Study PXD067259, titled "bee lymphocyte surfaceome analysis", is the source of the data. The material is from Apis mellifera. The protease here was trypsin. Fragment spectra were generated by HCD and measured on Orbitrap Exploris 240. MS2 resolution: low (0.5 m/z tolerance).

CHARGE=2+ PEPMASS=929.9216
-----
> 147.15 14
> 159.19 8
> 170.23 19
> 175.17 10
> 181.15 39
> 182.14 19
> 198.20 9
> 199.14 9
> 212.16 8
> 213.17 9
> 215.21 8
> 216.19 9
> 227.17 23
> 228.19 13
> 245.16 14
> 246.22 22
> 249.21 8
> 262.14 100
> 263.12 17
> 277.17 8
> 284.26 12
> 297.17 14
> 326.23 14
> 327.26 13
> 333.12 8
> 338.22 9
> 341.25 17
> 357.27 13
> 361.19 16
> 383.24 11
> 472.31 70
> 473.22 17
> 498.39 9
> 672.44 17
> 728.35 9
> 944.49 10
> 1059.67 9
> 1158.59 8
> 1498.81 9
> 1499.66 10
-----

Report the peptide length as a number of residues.
17 residues in total.

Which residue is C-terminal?
Lysine (K)

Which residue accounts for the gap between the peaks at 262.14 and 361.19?
Gap 99.05: valine (V), residue mass 99.07.

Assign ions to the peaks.
b2 (262.14), y4 (472.31), y2 (246.22), y4 isotope (473.22), b3 (361.19), b2-NH3 (245.16), y1 (147.15), y3-H2O (357.27), y14 isotope (1499.66), y8 (944.49), y14 (1498.81), y9 (1059.67), a3 (333.12), y10 (1158.59)

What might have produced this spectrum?
NM[+15.9949]VGPGEVDDDLEPEVK (prob. 99%)

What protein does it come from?
Splicing factor 45 (409696, A0A7M7R3W0), residues 292 to 308.

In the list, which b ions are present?
b2 and b3.

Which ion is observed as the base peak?
m/z 262.14 = b2; the first 2 residues (NM), charge 1+.

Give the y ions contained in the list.
y1, y2, y4, y8, y9, y10 and y14.